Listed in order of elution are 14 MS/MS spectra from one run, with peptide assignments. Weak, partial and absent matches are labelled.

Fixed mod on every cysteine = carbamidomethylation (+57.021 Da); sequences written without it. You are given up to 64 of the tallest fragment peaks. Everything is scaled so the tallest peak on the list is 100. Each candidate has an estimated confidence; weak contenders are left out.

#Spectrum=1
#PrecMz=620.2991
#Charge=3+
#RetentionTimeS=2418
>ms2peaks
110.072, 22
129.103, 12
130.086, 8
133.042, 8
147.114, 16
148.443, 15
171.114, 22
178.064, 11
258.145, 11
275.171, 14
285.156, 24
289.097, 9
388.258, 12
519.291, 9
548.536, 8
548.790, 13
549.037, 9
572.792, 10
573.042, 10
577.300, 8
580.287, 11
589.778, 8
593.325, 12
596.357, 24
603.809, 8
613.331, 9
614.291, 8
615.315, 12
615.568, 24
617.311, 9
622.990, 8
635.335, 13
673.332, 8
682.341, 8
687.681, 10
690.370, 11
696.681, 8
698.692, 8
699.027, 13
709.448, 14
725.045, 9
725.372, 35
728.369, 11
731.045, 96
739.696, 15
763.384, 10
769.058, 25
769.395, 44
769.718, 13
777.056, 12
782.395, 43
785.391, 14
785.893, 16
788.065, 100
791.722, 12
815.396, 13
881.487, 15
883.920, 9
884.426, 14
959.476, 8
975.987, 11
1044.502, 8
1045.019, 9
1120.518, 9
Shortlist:
- CQNWSAETPHKPQFK picked at isotope +1, 85%
Intensity explained: 16%
Order not fixed by the main ion series: C1-Q2, S5-T8, P9-K11, P12-F14
Annotation:
- y1, 147.114
- y4, 519.291
- y7, 881.487
- y11(2+), 635.335
- y12(2+), 728.369
- y13(2+), 785.391
- b2, 289.097
- y1-H2O, 129.103
- y1-NH3, 130.086
- a1, 133.042
- precursor-NH3(3+), 614.291
- imm. H, 110.072
- y13(2+) iso1, 785.893

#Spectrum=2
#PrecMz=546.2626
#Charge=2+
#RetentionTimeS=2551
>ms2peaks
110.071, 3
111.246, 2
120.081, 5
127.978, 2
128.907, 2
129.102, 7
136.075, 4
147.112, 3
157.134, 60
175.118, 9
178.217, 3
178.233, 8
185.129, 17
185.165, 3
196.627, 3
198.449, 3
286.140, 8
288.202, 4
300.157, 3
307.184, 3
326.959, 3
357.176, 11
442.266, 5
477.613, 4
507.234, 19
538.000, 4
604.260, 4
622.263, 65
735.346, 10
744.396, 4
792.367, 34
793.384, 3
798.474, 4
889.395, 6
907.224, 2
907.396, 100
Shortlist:
- AIDGLN(+0.98)SNMR, 99%
Precursor error: +2.7 ppm
Intensity explained: 78%
Order not fixed by the main ion series: A1-I2, S7-M9
Annotation:
- y1, 175.118
- y4, 507.234
- y5, 622.263
- y6, 735.346
- y7, 792.367
- y8, 907.396
- b2, 185.129
- b3, 300.157
- b4, 357.176
- a2, 157.134
- internal IDG, 286.140

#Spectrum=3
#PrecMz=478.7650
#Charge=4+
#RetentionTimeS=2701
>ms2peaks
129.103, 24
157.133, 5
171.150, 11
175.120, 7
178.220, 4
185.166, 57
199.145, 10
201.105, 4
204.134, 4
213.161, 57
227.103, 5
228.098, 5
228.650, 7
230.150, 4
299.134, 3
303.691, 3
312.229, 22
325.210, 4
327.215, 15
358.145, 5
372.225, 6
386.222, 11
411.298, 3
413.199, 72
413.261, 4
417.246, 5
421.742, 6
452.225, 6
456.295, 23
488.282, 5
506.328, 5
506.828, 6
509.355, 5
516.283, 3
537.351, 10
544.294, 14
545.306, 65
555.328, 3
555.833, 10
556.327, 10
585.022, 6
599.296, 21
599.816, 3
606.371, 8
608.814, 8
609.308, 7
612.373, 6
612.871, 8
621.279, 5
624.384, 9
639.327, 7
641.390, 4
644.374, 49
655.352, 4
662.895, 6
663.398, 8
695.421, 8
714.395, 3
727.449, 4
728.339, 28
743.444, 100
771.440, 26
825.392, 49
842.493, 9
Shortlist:
- RLGPISAEGSTAPLEKER picked at isotope +1, 90%
Intensity explained: 14%
Order not fixed by the main ion series: R1-G3, P4-I5, G9-T11, P13-E17
Annotation:
- y1, 175.120
- y6, 771.440
- y6(2+), 386.222
- y7(2+), 421.742
- y10(2+), 544.294
- y11(2+), 608.814
- b3, 327.215
- b5, 537.351
- b6, 624.384
- b7, 695.421
- b6-H2O, 606.371
- b6-H2O(2+), 303.691
- a5, 509.355

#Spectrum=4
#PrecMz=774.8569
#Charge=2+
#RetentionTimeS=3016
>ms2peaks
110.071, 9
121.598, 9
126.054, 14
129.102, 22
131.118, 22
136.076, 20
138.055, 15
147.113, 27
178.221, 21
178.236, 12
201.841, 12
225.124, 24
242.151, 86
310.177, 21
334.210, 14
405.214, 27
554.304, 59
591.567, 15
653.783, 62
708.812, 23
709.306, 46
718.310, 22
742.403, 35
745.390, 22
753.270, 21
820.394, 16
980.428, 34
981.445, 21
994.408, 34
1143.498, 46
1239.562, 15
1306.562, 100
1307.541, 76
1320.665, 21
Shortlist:
- IQYYCHEPFYK picked at isotope +1, 99%
Intensity explained: 64%
Order not fixed by the main ion series: I1-Q2, H6-E7, P8-F9
Annotation:
- y1, 147.113
- y2, 310.177
- y4, 554.304
- y6, 820.394
- y7, 980.428
- y8, 1143.498
- y9, 1306.562
- y9(2+), 653.783
- b2, 242.151
- b3, 405.214
- b7, 994.408
- y1-H2O, 129.102
- y10-H2O(2+), 708.812
- y10-NH3(2+), 709.306
- b2-NH3, 225.124
- imm. H, 110.071
- imm. Y, 136.076

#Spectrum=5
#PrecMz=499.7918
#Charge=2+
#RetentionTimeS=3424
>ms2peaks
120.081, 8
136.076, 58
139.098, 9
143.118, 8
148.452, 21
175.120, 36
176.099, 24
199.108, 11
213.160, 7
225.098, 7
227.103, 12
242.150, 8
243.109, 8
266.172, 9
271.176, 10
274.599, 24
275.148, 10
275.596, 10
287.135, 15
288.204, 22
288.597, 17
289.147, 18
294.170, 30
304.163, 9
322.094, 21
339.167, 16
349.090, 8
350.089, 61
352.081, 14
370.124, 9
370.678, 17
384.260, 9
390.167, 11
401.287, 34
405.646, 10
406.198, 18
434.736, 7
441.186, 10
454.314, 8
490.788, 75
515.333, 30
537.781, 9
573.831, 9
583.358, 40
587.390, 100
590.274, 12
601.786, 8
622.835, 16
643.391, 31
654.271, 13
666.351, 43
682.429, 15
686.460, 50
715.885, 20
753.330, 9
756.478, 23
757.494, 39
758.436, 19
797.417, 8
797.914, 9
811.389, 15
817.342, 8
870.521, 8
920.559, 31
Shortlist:
- QNLQNLLR, 99%
Precursor error: +2.2 ppm
Intensity explained: 24%
Cleavage: one end was not made by the enzyme
Order not fixed by the main ion series: none
Annotation:
- y1, 175.120
- y2, 288.204
- y3, 401.287
- y4, 515.333
- y5, 643.391
- y6, 756.478
- y7, 870.521
- b2, 243.109
- y2-NH3, 271.176
- y3-NH3, 384.260
- b2-H2O, 225.098
- b3-NH3, 339.167
- precursor-H2O(2+), 490.788

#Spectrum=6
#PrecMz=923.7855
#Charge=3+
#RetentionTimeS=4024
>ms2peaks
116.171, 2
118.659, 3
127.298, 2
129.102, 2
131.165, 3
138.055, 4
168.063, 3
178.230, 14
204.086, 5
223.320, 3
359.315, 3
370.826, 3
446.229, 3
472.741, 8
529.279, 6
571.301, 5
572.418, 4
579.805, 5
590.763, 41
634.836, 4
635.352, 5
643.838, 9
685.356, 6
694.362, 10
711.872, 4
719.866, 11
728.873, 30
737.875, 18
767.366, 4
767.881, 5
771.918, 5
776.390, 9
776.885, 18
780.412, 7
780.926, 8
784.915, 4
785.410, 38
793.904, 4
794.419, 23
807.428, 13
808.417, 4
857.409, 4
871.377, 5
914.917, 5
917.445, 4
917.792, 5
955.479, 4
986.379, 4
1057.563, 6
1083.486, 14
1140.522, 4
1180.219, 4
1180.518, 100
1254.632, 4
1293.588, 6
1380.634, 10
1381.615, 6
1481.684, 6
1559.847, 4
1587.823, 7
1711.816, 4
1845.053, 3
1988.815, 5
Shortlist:
- HLRLDGN(+0.98)HITQTSLPPDMYECLR picked at isotope +2, 65%
Annotation:
- y6, 871.377
- y9, 1180.518
- y9(2+), 590.763
- y10, 1293.588
- y11, 1380.634
- y12, 1481.684
- b8(2+), 472.741
- b9, 1057.563
- b9(2+), 529.279
- b10(2+), 579.805
- b11(2+), 643.838
- b12(2+), 694.362
- b13(2+), 737.875
- b14, 1587.823
- b14(2+), 794.419
- b10-NH3(2+), 571.301
- b11-H2O(2+), 634.836
- b12-H2O(2+), 685.356
- b13-H2O(2+), 728.873
- b14-H2O(2+), 785.410
- precursor-NH3(3+), 917.445

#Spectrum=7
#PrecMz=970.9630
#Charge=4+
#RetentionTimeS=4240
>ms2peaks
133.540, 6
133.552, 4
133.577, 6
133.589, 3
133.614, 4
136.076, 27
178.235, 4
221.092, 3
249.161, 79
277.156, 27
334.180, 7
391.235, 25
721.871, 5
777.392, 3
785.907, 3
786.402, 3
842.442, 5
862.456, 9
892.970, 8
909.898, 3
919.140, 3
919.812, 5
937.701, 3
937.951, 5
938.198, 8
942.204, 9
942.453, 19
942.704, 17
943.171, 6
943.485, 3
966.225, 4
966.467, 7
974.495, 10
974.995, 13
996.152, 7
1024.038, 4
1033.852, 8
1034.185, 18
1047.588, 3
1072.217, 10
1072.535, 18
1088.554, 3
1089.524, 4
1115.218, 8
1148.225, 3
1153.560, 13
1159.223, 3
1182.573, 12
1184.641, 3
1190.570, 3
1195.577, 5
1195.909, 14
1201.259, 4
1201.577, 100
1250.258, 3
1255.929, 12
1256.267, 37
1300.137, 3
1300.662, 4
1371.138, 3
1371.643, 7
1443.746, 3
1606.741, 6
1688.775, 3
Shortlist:
- IYGSDEDLCARPYYEVYTIQGNSHGKPCTIPFK picked at isotope +2, 99%
Intensity explained: 81%
Order not fixed by the main ion series: C9-A10, P12-Y14, G21-S23, G25-K26, P27-I30, F32-K33
Annotation:
- y3, 391.235
- y7, 862.456
- y9, 1047.588
- y10, 1184.641
- y13(2+), 721.871
- y14(2+), 785.907
- y15(2+), 842.442
- y16(2+), 892.970
- y17(2+), 974.495
- y18(2+), 1024.038
- y19(2+), 1088.554
- y22(2+), 1300.137
- y23(3+), 919.140
- y25(3+), 996.152
- y26(3+), 1033.852
- y27(3+), 1072.217
- y28(3+), 1115.218
- y29(3+), 1153.560
- y30(3+), 1182.573
- y31(3+), 1201.577
- y32(3+), 1255.929
- y32(4+), 942.204
- b2, 277.156
- b3, 334.180
- b31(3+), 1195.909
- y14-NH3(2+), 777.392
- a2, 249.161
- precursor-NH3(4+), 966.225
- imm. Y, 136.076
- y14(2+) iso1, 786.402
- y32(4+) iso1, 942.453
- y32(4+) iso2, 942.704
- precursor-NH3(4+) iso1, 966.467
- y17(2+) iso1, 974.995
- y26(3+) iso1, 1034.185
- y32(3+) iso1, 1256.267

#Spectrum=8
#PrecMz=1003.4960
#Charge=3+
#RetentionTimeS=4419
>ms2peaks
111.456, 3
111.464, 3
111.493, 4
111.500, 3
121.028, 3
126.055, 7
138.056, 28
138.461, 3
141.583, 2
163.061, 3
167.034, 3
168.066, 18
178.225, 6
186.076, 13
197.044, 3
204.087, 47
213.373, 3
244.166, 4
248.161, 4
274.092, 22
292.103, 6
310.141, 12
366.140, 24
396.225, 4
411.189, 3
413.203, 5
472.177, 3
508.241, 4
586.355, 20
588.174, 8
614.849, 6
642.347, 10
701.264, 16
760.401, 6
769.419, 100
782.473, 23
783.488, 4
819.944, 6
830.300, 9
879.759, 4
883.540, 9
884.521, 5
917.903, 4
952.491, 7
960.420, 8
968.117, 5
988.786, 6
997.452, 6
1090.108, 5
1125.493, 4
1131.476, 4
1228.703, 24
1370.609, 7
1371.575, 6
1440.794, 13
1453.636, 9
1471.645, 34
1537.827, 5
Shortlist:
- SN(-17.03)CDQLEKPSVETPPDPTFTPVPIQTK, 25%
- SNCDQ(-17.03)LEKPSVETPPDPTFTPVPIQTK, 10%
Annotation (first sequence):
- y2, 248.161
- y5, 586.355
- y7, 782.473
- y8, 883.540
- y11, 1228.703
- y11(2+), 614.849
- y13, 1440.794
- y14, 1537.827
- y14(2+), 769.419
- y15(2+), 819.944
- y20(2+), 1090.108
- b5, 588.174
- b6, 701.264
- b7, 830.300
- b12, 1370.609
- b13, 1471.645
- y14-H2O(2+), 760.401
- b13-H2O, 1453.636
- internal PPD, 310.141
- internal TPPD, 411.189
- internal PSVE, 413.203
- internal PPDPT, 508.241

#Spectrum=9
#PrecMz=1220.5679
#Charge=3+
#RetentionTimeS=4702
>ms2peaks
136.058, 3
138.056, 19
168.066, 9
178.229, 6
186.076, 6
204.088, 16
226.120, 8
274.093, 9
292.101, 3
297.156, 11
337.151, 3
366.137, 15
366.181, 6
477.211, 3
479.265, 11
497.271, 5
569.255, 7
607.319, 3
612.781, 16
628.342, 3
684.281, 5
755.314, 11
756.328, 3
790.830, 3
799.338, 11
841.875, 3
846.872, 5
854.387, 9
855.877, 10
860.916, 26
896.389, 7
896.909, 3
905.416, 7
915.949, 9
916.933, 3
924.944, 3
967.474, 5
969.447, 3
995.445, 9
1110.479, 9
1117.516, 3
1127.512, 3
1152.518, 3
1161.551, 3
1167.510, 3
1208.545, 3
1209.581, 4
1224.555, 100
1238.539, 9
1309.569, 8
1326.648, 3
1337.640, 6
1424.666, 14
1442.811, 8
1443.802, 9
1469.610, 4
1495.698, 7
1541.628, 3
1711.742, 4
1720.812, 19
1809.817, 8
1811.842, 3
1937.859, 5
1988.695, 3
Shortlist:
- LDHGQDTEVDGAACAGLVQPQASIPCIVADCAYR picked at isotope +2, 99%
Intensity explained: 71%
Order not fixed by the main ion series: L1-H3, G4-E8, A15-G16, P20-Q21, C31-R34
Annotation:
- y4, 569.255
- y5, 684.281
- y6, 755.314
- y7, 854.387
- y8, 967.474
- y9, 1127.512
- y10, 1224.555
- y10(2+), 612.781
- y11, 1337.640
- y12, 1424.666
- y13, 1495.698
- y15, 1720.812
- y15(2+), 860.916
- y16(2+), 924.944
- b3, 366.181
- b8, 896.389
- b9, 995.445
- b10, 1110.479
- b11, 1167.510
- b12, 1238.539
- b13, 1309.569
- b14, 1469.610
- b16(2+), 799.338
- b17(2+), 855.877
- b18, 1809.817
- b18(2+), 905.416
- b19, 1937.859
- b19(2+), 969.447
- b22(2+), 1117.516
- y16-H2O(2+), 915.949
- b16-NH3(2+), 790.830
- b17-H2O(2+), 846.872
- b18-NH3(2+), 896.909
- b23-NH3(2+), 1152.518
- b24-H2O(2+), 1208.545
- internal QP, 226.120
- internal PQA, 297.156
- internal PQASI, 497.271

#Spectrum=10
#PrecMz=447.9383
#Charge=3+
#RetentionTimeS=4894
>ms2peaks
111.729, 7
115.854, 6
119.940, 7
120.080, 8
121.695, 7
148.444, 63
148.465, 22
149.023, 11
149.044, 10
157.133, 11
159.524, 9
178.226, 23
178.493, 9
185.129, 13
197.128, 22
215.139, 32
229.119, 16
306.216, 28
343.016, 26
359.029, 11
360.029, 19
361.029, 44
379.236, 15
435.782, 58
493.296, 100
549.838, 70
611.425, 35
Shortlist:
- EIIDLVLDRVR picked at isotope +1, 90%
Intensity explained: 43%
Order not fixed by the main ion series: E1-I2, V6-R11
Annotation:
- y6(2+), 379.236
- y7(2+), 435.782
- y8(2+), 493.296
- y9(2+), 549.838
- a2, 215.139
- internal ID, 229.119

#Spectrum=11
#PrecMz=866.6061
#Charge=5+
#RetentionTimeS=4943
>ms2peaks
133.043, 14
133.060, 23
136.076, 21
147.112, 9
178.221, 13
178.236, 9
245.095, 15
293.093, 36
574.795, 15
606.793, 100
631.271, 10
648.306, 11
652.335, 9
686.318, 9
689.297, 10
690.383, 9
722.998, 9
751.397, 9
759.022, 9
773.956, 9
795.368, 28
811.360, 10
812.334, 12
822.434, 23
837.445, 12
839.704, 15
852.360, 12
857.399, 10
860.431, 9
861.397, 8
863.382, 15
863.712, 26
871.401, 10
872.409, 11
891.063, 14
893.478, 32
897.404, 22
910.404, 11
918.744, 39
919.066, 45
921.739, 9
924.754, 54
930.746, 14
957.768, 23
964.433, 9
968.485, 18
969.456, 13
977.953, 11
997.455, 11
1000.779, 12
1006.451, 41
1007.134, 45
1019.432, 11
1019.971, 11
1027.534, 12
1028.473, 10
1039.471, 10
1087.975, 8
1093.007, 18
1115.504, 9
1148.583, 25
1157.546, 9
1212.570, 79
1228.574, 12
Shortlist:
- GMWAHSFDLESTREENFHVNEATTVQVPM(+15.99)MFQSNTIK picked at isotope +1, 80%
Annotation:
- y1, 147.112
- y6, 690.383
- y7, 837.445
- y8, 968.485
- y9, 1115.504
- y10, 1212.570
- y10(2+), 606.793
- b11(2+), 631.271
- b17(2+), 1019.432
- b18(2+), 1087.975
- b21(3+), 839.704
- b22(3+), 863.382
- b24(3+), 930.746
- b26(3+), 1006.451
- b27(3+), 1039.471
- y10-CH4SO, 1148.583
- y10-CH4SO(2+), 574.795
- b22(3+) iso1, 863.712

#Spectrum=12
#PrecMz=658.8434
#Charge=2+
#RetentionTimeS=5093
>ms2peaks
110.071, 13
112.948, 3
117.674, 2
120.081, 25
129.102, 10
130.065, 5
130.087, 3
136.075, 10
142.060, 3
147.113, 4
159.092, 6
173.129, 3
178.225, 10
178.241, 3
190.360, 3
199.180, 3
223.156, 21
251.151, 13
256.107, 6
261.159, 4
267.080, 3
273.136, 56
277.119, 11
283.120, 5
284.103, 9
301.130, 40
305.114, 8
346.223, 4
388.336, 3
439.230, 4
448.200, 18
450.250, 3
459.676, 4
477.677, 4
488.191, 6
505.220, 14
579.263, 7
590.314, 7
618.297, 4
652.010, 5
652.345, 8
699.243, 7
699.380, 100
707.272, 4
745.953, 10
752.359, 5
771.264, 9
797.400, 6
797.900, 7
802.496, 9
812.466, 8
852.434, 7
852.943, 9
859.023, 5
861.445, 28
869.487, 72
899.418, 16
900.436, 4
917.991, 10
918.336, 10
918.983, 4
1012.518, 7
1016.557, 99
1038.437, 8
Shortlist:
- NWFGLPGRLDAA, 85%
Precursor error: +3.7 ppm
Intensity explained: 56%
Cleavage: one end was not made by the enzyme
Order not fixed by the main ion series: N1-W2, P6-A12
Annotation:
- y7, 699.380
- y8, 812.466
- y9, 869.487
- y10, 1016.557
- b2, 301.130
- b3, 448.200
- b4, 505.220
- b2-H2O, 283.120
- b2-NH3, 284.103
- b4-NH3, 488.191
- a2, 273.136
- imm. F, 120.081
- imm. W, 159.092

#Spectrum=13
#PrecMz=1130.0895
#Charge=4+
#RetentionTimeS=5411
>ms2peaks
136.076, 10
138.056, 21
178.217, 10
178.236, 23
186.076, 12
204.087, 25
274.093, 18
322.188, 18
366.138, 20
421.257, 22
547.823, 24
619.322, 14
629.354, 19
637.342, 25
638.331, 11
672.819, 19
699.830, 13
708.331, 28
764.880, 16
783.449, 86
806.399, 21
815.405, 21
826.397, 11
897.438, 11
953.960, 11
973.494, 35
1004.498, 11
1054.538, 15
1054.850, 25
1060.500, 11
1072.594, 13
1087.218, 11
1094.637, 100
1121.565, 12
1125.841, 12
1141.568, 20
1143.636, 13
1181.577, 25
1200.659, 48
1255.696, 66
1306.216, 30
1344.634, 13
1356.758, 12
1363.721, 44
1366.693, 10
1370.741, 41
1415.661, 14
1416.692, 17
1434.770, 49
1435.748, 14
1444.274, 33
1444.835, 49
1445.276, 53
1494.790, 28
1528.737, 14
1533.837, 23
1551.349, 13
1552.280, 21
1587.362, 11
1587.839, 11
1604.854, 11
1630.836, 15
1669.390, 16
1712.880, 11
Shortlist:
- LAHVSEPSTCVYALTFETPLVCHPHSLLVYPTLPAALQQR picked at isotope +1, 90%
Intensity explained: 51%
Order not fixed by the main ion series: L1-H3, S5-E6, P7-V11, P19-L28, P31-L33, P34-R40
Annotation:
- y7, 783.449
- y10, 1094.637
- y10(2+), 547.823
- y11(2+), 629.354
- y12, 1356.758
- y22(2+), 1255.696
- y23(2+), 1306.216
- y24(2+), 1370.741
- y25(2+), 1444.274
- y26(2+), 1494.790
- y27(2+), 1551.349
- b3, 322.188
- b4, 421.257
- b6, 637.342
- b11, 1181.577
- b12, 1344.634
- b12(2+), 672.819
- b13, 1415.661
- b13(2+), 708.331
- b14, 1528.737
- b14(2+), 764.880
- b15(2+), 815.405
- b29(3+), 1087.218
- b30(3+), 1141.568
- y25-NH3(2+), 1435.748
- b6-H2O, 619.322
- b15-H2O(2+), 806.399
- imm. Y, 136.076

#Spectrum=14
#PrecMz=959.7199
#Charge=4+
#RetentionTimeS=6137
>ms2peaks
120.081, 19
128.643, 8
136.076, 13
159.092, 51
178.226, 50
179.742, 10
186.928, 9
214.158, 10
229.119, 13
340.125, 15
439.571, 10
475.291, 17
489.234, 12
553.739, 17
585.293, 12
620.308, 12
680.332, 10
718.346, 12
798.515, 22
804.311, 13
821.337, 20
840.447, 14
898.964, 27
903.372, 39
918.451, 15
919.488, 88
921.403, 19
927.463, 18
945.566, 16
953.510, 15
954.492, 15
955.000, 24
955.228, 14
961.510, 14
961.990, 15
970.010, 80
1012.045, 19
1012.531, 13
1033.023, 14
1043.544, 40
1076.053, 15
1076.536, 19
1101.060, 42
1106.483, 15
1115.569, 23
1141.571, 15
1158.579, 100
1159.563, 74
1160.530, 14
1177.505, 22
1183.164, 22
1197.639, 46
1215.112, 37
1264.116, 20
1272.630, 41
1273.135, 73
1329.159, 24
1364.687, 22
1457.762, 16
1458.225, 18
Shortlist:
- ENNFGGAMVWAIDLDDFTGTFCNQGKFPLINTLK picked at isotope +2, 90%
Intensity explained: 62%
Order not fixed by the main ion series: E1-N3, F4-M8, V9-W10, G19-T20, F21-K26, P28-I30, N31-K34
Annotation:
- y4, 475.291
- y7, 798.515
- y8, 945.566
- y14(2+), 840.447
- y16(2+), 919.488
- y17(2+), 970.010
- y18(2+), 1043.544
- y19(2+), 1101.060
- y20(2+), 1158.579
- y21(2+), 1215.112
- y22(2+), 1272.630
- y23(2+), 1329.159
- y24(2+), 1364.687
- y31(3+), 1159.563
- b8, 821.337
- b10, 1106.483
- b11, 1177.505
- y17-NH3(2+), 961.510
- y22-NH3(2+), 1264.116
- b3-H2O, 340.125
- b8-NH3, 804.311
- b9-NH3, 903.372
- internal ID, 229.119
- imm. F, 120.081
- imm. W, 159.092
- y22(2+) iso1, 1273.135

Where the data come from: Digested with trypsin. Instrument: Orbitrap Fusion Lumos (fragmentation by HCD).